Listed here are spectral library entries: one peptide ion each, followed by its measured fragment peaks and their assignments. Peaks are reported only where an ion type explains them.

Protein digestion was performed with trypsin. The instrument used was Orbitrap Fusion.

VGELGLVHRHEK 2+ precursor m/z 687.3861
'129.102' '551' a2; '130.086' '152' y1-NH3; '147.113' '171' y1; '157.097' '200' b2; '258.145' '291' a3; '286.140' '441' b3; '300.155' '218' int. GEL; '413.213' '243' y3;
'456.243' '245' b5; '488.283' '449' y8^2+; '544.819' '540' y9^2+; '569.325' '487' b6; '609.335' '228' y10^2+; '614.335' '586' b11^2+; '637.851' '406' y11^2+; '678.380' '1000' parent-H2O^2+;
'706.380' '728' y5; '805.435' '708' y6; '918.523' '212' y7; '961.559' '359' b9; '975.553' '603' y8
Reliability: 0.99